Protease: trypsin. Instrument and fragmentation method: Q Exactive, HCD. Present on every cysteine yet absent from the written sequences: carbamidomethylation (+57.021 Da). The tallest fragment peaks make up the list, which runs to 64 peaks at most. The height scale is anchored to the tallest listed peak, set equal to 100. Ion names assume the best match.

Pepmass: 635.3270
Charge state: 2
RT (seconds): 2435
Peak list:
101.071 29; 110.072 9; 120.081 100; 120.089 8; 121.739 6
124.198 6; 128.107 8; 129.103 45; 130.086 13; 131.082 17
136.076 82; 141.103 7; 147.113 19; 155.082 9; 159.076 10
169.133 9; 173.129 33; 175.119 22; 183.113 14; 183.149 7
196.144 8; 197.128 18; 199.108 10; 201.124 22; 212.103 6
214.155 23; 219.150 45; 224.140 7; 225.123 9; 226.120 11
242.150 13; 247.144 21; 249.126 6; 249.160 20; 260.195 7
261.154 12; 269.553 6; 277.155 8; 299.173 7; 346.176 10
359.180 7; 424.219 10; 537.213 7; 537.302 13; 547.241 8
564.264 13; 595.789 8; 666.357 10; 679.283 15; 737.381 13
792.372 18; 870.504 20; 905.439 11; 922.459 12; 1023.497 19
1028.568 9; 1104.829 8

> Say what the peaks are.
101.07: immonium Q
120.08: immonium F
129.10: y1-H2O
130.09: y1-NH3
131.08: TG-CO internal
136.08: immonium Y
147.11: y1
159.08: TG internal
219.15: a2
247.14: b2
249.16: LY-CO internal
261.15: y2
277.16: LY internal
424.22: y3
537.30: y4
737.38: y6
905.44: y8-NH3
922.46: y8
1023.50: y9

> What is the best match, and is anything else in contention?
VFTGQAELYNK [0.99]

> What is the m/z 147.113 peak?
The m/z 147.113 peak is y1, meaning the last residue (K), charge 1+.

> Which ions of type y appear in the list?
y1, y2, y3, y4, y6, y8 and y9.

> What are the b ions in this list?
b2.